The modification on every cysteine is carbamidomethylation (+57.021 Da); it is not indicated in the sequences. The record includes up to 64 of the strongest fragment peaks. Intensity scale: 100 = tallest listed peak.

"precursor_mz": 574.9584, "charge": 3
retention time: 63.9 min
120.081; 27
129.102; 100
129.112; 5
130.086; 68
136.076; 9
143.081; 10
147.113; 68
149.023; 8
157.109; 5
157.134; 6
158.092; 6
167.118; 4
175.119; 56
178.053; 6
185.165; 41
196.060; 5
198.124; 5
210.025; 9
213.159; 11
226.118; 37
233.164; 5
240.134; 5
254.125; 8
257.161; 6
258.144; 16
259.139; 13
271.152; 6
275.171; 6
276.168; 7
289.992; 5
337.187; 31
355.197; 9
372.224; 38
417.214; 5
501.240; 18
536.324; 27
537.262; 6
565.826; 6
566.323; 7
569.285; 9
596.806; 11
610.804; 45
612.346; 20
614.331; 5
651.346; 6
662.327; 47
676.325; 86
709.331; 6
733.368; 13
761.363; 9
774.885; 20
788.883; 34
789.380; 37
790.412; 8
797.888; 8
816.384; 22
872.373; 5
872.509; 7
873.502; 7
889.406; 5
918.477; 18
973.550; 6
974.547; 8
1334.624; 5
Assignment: NRTELSDRTFMPQK (prob. 98%)
Mods: none | Mass error: +0.9 ppm | Share of listed intensity explained: 58% | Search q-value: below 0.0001 | Taxon: Leishmania tarentolae | Residues whose order the peaks leave open: N1-R2, T3-E4, S6-D7, R8-F10
Ion assignments: y1 (147.11) | y2 (275.17) | y3 (372.22) | b2 (271.15) | b4 (501.24) | b5 (614.33) | b7 (816.38) | b10(2+) (610.80) | b11(2+) (676.33) | b13(2+) (788.88) | y1-H2O (129.10) | y1-NH3 (130.09) | y2-H2O (257.16) | y2-NH3 (258.14) | y3-NH3 (355.20) | y6-H2O (733.37) | b2-NH3 (254.13) | b11-NH3 (1334.62) | precursor-NH3(3+) (569.29) | internal PQ-CO (198.12) | internal PQ (226.12) | Imm-F (120.08) | Imm-R (129.11) | b13(2+) iso1 (789.38)

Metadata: The study's record names Leishmania tarentolae and Trypanosoma cruzi cruzi. Proteolysis was carried out with trypsin. Instrument: Q Exactive, HCD.